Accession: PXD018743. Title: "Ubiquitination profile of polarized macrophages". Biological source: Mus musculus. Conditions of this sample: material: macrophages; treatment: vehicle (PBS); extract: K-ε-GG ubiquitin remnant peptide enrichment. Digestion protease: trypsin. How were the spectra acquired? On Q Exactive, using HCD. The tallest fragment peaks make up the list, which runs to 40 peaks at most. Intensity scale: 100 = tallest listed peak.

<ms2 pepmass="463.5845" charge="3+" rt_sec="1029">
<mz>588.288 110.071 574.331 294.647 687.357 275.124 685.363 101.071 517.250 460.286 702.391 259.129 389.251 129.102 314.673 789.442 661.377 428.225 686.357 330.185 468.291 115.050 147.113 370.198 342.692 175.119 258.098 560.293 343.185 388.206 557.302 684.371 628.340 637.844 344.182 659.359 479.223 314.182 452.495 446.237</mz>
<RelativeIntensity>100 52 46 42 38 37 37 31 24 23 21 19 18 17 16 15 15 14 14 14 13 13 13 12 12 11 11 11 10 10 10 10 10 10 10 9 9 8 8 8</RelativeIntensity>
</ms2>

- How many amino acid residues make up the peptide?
  Residues: 11.

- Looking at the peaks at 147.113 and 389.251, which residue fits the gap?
  A difference of 242.138 is observed; it matches lysine (K) with a diglycine remnant of ubiquitin, residue mass 242.138.

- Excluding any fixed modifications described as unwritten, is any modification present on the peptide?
  Yes, it is modified: a diglycine remnant of ubiquitin on K10.

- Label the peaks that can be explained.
  147.113 (y1); 389.251 (y2); 460.286 (y3); 574.331 (y4); 702.391 (y5); 275.124 (b2); 388.206 (b3); 517.250 (b4); 259.129 (b4(2+)); 588.288 (b5); 294.647 (b5(2+)); 687.357 (b6); 344.182 (b6(2+)); 129.102 (y1-18); 557.302 (y4-17); 685.363 (y5-17); 343.185 (y5-17(2+)); 370.198 (b3-18); 560.293 (a5); 659.359 (a6); 314.182 (int(AK(gg))); 428.225 (int(NAK(gg))); 101.071 (imm. Q); 110.071 (imm. H)

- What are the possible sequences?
  HHLEAVQNAK(gg)K (confidence 99%)

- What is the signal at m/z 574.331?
  Identity of m/z 574.331: y4 - the last 4 residues (NAKK), charge 1+.

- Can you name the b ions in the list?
  b2, b3, b4, b5 and b6.